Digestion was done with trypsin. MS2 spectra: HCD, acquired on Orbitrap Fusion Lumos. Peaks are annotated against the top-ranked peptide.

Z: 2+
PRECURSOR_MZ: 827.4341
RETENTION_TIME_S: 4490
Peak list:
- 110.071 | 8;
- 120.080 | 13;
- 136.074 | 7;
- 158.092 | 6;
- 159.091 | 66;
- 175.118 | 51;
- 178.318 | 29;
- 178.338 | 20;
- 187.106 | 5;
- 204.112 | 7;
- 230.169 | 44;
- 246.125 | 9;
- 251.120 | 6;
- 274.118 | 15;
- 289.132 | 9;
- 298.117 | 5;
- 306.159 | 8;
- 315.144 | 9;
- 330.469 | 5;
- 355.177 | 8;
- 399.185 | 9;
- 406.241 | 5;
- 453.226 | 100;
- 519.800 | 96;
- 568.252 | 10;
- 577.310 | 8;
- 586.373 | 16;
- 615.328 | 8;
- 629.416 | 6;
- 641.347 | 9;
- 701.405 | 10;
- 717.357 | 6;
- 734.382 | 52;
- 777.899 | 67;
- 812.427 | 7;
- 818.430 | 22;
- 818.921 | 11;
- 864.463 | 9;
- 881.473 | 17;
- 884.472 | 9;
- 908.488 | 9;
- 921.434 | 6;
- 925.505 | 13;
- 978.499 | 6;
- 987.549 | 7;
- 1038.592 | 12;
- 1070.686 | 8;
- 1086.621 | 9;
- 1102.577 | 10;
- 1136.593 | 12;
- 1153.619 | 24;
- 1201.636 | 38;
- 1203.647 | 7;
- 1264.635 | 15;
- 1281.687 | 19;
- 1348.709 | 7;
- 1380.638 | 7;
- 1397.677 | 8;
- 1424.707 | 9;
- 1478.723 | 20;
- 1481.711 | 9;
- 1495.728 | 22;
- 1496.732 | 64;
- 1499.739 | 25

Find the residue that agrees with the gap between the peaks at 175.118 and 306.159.
Difference 131.041, in line with methionine (M) (residue mass 131.040).

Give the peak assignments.
y3	453.226
y6++	519.800
y10++	777.899
imm. W	159.091
y9++	734.382
y1	175.118
cleaved tag	230.169
b8	1201.636
y7	1153.619
parent-H2O++	818.430
y8	1281.687
DLK[+229.1629] internal	586.373
SW internal	274.118
imm. F	120.080
y5	925.505
y6	1038.592
y7-NH3	1136.593
parent-NH3++	818.921
DLK[+229.1629]D internal	701.405
y4	568.252
WQ internal	315.144
y5-NH3	908.488
y8++	641.347
y2-NH3	289.132
b7	1086.621
SW-CO internal	246.125
y2	306.159
y7++	577.310
b3-H2O	355.177
b9	1348.709
y1-NH3	158.092
b2	187.106

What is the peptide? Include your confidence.
VSWQDLK[+229.1629]DFMR - confident, 99%

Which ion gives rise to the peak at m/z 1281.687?
The identity of the m/z 1281.687 peak is y8: the last 8 residues (QDLKDFMR), charge 1+.